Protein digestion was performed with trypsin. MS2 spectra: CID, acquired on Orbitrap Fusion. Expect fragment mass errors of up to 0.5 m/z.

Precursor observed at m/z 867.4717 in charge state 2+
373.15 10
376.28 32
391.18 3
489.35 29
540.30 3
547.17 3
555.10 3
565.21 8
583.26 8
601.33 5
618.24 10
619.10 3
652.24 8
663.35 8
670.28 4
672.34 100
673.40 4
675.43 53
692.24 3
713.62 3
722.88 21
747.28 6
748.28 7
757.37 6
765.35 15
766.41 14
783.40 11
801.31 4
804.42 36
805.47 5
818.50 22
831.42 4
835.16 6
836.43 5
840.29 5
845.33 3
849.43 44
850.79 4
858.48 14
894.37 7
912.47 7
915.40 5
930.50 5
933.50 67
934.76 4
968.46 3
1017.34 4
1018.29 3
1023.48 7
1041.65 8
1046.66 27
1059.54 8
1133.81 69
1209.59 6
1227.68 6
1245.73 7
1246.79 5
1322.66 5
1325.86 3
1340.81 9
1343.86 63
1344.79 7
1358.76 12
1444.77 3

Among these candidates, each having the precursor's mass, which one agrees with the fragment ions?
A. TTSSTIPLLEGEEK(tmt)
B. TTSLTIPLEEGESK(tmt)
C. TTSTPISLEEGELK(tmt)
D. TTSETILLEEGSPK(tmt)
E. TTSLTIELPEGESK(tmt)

Final answer: C, TTSTPISLEEGELK(tmt).

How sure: firm, 99%
Peak assignments:
| m/z | ion |
|---|---|
| 376.28 | y1 |
| 489.35 | y2 |
| 618.24 | y3 |
| 675.43 | y4 |
| 804.42 | y5 |
| 933.50 | y6 |
| 1046.66 | y7 |
| 1133.81 | y8 |
| 1343.86 | y10 |
| 672.34 | y10^2 |
| 1444.77 | y11 |
| 722.88 | y11^2 |
| 391.18 | b4 |
| 801.31 | b8 |
| 930.50 | b9 |
| 1059.54 | b10 |
| 1245.73 | b12 |
| 1358.76 | b13 |
| 1325.86 | y10-H2O |
| 373.15 | b4-H2O |
| 583.26 | b6-H2O |
| 670.28 | b7-H2O |
| 783.40 | b8-H2O |
| 912.47 | b9-H2O |
| 1041.65 | b10-H2O |
| 1227.68 | b12-H2O |
| 1340.81 | b13-H2O |
| 858.48 | p-H2O^2 |
| 619.10 | y3+i |
| 805.47 | y5+i |
| 1344.79 | y10+i |